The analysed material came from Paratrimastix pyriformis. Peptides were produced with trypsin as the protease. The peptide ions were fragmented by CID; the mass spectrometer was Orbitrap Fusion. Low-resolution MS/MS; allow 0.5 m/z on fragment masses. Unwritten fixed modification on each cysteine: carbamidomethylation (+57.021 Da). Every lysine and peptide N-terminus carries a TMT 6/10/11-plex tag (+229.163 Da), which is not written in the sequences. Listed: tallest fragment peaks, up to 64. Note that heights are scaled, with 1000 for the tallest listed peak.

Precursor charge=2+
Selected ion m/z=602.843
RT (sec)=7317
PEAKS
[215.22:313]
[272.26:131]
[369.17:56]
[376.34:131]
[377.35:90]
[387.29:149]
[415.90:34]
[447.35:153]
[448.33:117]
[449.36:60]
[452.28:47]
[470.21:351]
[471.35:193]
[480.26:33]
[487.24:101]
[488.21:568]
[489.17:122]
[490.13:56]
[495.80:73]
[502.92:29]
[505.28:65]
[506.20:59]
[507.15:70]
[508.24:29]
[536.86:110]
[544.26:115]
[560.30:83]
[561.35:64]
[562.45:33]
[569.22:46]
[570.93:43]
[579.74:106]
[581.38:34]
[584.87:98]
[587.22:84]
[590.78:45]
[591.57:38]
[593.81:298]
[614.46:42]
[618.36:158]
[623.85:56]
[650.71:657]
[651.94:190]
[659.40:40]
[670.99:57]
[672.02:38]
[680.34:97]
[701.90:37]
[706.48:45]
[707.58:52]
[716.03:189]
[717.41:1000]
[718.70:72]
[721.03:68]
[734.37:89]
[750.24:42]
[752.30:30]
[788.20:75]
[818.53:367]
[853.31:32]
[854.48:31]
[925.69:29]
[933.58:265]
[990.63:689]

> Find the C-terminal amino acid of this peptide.
Valine, i.e. V.

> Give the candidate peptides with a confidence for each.
- AAVFVTDGPV, probability 99%

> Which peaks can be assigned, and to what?
y2 (215.22) | y3 (272.26) | y4 (387.29) | y5 (488.21) | y6 (587.22) | y7 (734.37) | b3 (471.35) | b4 (618.36) | b5 (717.41) | b6 (818.53) | b7 (933.58) | b8 (990.63) | y4-H2O (369.17) | p-H2O++ (593.81) | y5 M+1 (489.17)

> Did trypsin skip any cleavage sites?
No missed sites.

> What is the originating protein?
Narbonolide/10-deoxymethynolide synthase PikA1 (PAPYR_8948, A0ABQ8U9J5), residues 12946 to 12955.

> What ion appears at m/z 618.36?
The signal at m/z 618.36 corresponds to b4, namely the first 4 residues (AAVF), charge 1+.

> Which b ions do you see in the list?
b3, b4, b5, b6, b7 and b8.